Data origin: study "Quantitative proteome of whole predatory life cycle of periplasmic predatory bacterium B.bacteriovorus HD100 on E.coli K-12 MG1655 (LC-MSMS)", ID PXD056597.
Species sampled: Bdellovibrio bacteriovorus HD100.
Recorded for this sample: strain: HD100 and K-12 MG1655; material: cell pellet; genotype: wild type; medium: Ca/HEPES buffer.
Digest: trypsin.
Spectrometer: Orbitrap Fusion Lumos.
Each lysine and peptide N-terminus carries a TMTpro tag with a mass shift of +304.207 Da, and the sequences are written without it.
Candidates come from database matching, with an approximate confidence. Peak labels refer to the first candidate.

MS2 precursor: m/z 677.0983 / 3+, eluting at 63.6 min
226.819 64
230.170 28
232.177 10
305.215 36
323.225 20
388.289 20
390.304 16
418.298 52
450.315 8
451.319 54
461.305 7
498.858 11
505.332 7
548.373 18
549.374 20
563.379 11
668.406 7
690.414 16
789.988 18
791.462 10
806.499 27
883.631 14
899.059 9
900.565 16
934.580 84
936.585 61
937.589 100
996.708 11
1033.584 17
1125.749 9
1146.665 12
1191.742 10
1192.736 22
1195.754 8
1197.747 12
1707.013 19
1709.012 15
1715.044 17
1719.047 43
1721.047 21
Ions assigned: [(451.319, "y1"), (418.298, "b1"), (305.215, "cleaved tag"), (806.499, "y9²⁺"), (789.988, "b9²⁺"), (1033.584, "b7"), (690.414, "b4"), (390.304, "a1"), (883.631, "y2"), (1146.665, "b8"), (996.708, "y3"), (498.858, "y3²⁺"), (563.379, "y4²⁺"), (791.462, "b5"), (1125.749, "y4"), (505.332, "b2")]
Shortlist:
  LSGQTLELKK (prob. 0.99)
Formula: C73[13C]21H164N16[15N]6O25
Monoisotopic mass: 2028.2765 Da
Precursor mass error: -1.7 ppm
Matched intensity: 33%
Cleavages seen: 8 of 9
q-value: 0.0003
Taxon: Bdellovibrio bacteriovorus
Measured neutral mass: 2028.273 Da
Order not shown by the fragments: G3-Q4